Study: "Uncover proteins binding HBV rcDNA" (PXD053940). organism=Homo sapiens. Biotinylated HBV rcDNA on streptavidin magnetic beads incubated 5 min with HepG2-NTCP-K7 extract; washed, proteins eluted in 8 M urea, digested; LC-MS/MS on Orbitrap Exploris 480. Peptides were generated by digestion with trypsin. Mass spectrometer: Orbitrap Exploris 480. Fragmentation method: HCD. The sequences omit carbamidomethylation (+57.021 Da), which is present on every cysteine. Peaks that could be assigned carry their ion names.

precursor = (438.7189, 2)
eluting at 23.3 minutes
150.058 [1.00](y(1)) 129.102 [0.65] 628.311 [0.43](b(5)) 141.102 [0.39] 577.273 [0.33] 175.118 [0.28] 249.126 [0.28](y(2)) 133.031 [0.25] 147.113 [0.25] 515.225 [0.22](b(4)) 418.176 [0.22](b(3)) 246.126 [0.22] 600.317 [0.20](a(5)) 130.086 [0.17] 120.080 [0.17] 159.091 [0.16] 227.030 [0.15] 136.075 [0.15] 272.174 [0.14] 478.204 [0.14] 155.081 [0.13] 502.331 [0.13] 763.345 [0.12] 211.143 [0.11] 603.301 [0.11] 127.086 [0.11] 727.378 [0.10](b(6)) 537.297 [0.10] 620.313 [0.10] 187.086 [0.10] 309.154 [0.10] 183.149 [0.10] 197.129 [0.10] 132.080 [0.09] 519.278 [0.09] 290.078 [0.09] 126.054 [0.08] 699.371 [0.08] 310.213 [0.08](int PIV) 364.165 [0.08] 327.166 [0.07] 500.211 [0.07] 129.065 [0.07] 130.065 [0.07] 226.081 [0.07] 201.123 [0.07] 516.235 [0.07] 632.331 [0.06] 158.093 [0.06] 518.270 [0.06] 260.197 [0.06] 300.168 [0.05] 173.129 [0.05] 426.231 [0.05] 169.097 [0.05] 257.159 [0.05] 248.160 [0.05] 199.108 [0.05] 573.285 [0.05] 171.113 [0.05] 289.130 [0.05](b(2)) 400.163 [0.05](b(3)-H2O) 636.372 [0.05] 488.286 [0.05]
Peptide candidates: {"KCEPIVM": "95%"}
Molecular formula: C37H65N9O11S2
Mass error: -1.4 ppm
Cleavages seen: 5 of 6
Protein match: Coronin-1B (CORO1B, Q9BR76)
Species: Homo sapiens
Measured neutral mass: 875.423 Da
Termini: one end was not made by the enzyme
Order taken from the database: K1-C2